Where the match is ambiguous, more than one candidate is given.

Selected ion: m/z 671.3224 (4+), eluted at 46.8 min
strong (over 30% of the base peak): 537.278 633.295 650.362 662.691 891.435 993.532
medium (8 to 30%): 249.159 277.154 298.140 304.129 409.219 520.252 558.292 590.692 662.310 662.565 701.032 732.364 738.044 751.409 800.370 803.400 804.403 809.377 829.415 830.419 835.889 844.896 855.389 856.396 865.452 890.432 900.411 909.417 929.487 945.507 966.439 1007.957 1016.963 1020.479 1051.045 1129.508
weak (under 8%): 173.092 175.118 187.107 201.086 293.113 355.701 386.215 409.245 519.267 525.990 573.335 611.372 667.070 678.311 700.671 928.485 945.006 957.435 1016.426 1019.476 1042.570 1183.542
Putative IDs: {"EK(+58.01)LQEEM(+15.99)LQREEAENTLQSFR": 0.70, "other": 0.30}
Peaks accounted for: 175.12 [y1]; 409.22 [y3]; 537.28 [y4]; 650.36 [y5]; 751.41 [y6]; 865.45 [y7]; 662.31 [y11²⁺]; 804.40 [y13²⁺]; 809.38 [b12²⁺]; 844.90 [b13²⁺]; 909.42 [b14²⁺]; 966.44 [b15²⁺]; 1016.96 [b16²⁺]; 678.31 [b16³⁺]; 519.27 [y4-H2O]; 520.25 [y4-NH3]; 298.14 [b2-H2O]; 800.37 [b12-H2O²⁺]; 835.89 [b13-H2O²⁺]; 900.41 [b14-H2O²⁺]; 957.44 [b15-H2O²⁺]; 1007.96 [b16-H2O²⁺]; 667.07 [parent-NH3⁴⁺]; 173.09 [EA-CO internal]; 201.09 [EA internal]

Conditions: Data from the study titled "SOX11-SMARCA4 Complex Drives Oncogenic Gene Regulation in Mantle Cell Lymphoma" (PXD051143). This sample is of Homo sapiens origin. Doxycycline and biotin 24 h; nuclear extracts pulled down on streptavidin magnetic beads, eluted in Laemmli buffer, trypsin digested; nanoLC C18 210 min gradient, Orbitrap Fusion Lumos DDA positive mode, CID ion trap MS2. Conditions of this sample: strain: JVM2; material: nuclear protein extract; genotype: BioID2 only (control); treatment: doxycycline 0.1 ug/mL and biotin 50 uM; time: 24 h; extract: streptavidin pull-down of biotinylated proteins. The peptides come from proteins digested with trypsin. Fragmentation was carried out by HCD, with Orbitrap Fusion Lumos as the instrument.